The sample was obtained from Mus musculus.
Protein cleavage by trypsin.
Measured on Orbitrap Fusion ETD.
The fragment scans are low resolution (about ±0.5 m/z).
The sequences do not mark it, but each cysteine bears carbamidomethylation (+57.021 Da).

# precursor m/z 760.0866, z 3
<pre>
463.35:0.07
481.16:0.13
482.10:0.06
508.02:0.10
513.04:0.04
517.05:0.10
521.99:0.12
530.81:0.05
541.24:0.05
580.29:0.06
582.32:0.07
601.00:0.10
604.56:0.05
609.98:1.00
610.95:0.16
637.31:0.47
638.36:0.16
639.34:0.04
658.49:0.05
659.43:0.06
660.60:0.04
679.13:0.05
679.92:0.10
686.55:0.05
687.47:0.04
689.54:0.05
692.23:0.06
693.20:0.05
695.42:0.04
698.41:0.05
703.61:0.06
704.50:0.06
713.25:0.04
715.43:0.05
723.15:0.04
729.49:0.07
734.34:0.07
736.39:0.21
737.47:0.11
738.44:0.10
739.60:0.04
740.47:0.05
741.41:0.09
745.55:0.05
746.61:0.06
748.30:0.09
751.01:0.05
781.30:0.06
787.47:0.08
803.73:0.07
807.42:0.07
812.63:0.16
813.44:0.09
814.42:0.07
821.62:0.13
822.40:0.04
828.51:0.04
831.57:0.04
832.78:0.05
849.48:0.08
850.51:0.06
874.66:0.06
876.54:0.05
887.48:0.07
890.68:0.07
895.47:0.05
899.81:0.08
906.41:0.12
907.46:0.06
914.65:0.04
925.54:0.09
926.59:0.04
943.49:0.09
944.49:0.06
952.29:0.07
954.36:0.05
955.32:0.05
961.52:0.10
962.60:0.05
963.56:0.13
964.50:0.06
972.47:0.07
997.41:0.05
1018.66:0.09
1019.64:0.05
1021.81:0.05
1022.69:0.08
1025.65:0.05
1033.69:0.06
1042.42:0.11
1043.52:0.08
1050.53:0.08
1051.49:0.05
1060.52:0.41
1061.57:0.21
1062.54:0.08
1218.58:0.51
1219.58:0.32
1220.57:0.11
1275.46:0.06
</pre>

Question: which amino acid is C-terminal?
K = lysine.

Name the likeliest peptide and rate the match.
FVKELGLSSVPASGGLVGVYNGK (high, 99%)

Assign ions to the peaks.
481.16 -> y4 | 482.10 -> y4+i | 580.29 -> y5 | 601.00 -> y13-H2O²⁺ | 609.98 -> y13²⁺ | 637.31 -> y6 | 638.36 -> y6+i | 736.39 -> y7 | 737.47 -> y7+i | 787.47 -> b7 | 812.63 -> b17-H2O²⁺ | 821.62 -> b17²⁺ | 849.48 -> y8 | 906.41 -> y9 | 907.46 -> y9+i | 943.49 -> b9-H2O or y20-H2O²⁺ | 961.52 -> b9 | 962.60 -> b9+i | 963.56 -> y10 | 964.50 -> y10+i | 1050.53 -> y11 | 1051.49 -> y11+i | 1060.52 -> b10 | 1061.57 -> b10+i | 1218.58 -> y13 | 1219.58 -> y13+i

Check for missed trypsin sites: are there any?
1 altogether: after K3.

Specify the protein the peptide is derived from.
Prenylcysteine oxidase 1 (Pcyox1, Q9CQF9), residues 102 to 124.

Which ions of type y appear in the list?
y4, y5, y6, y7, y8, y9, y10, y11 and y13.